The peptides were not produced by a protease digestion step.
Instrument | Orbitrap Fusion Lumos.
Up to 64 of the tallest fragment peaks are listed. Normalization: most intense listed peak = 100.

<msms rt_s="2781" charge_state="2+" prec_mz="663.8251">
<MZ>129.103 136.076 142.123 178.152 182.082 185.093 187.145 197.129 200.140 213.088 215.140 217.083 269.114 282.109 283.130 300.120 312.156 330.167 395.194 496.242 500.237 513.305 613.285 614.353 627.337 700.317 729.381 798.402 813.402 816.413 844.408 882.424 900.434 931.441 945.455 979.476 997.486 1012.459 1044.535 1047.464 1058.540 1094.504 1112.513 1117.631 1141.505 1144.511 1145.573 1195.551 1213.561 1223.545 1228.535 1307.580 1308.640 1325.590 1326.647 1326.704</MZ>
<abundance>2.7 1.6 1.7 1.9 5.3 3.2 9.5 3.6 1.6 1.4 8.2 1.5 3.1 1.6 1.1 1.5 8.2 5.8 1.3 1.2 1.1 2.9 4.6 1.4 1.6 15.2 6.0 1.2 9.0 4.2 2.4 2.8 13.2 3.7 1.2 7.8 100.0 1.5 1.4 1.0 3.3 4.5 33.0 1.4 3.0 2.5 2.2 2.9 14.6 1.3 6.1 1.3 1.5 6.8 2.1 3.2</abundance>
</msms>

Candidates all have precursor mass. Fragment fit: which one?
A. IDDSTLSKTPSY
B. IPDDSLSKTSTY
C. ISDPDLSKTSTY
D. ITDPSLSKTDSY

Result: D, ITDPSLSKTDSY. Match counts for b and y ions: 5 for A, 5 for B, 5 for C and 14 for D.

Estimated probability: 0.99
Fragment annotation:
182.082  y1
269.114  y2
613.285  y5
700.317  y6
813.402  y7
900.434  y8
997.486  y9
1112.513  y10
1213.561  y11
215.140  b2
330.167  b3
627.337  b6
1058.540  b10
1145.573  b11
882.424  y8-H2O
979.476  y9-H2O
1094.504  y10-H2O
1195.551  y11-H2O
197.129  b2-H2O
312.156  b3-H2O
496.242  b5-H2O
187.145  a2
1326.647  p
185.093  internal PS
213.088  internal DP
217.083  internal TD
282.109  internal DPS-H2O
300.120  internal DPS
513.305  internal PSLSK
614.353  internal PSLSKT
136.076  imm Y